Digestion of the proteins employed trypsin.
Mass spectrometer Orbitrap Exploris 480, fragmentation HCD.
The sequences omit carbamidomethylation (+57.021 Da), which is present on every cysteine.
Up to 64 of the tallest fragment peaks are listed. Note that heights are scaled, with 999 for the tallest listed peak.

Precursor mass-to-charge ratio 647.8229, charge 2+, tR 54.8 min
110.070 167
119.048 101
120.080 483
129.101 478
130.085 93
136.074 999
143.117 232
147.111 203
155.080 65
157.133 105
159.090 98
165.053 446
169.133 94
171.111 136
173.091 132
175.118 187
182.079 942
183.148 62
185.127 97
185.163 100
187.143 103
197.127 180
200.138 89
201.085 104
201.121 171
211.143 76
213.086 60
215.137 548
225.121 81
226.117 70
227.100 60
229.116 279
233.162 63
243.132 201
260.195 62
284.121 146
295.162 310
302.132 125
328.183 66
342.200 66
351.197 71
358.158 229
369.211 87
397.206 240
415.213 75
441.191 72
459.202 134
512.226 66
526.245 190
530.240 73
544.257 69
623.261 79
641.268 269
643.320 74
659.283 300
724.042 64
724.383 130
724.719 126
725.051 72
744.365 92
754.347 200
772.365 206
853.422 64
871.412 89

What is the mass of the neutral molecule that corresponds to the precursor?
1293.631 Da, i.e. (m/z − 1.00728) × 2.

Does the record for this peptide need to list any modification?
None to report.

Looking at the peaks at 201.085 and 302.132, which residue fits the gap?
Subtraction gives 101.047, which matches the residue mass of threonine (T) (101.048).

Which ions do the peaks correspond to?
y1 182.079 | y2 295.162 | b2 201.085 | b3 302.132 | b4 415.213 | b5 544.257 | b6 659.283 | b7 772.365 | b3-H2O 284.121 | b4-H2O 397.206 | b5-H2O 526.245 | b6-H2O 641.268 | b7-H2O 754.347 | b8-H2O 853.422 | a2 173.091 | a7 744.365 | int(DIV) 328.183 | int(IVE) 342.200 | int(LED) 358.158 | int(TLED) 459.202 | immonium Y 136.074

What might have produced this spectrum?
EATLEDIVELY
Probability: 99%
Also possible: none in contention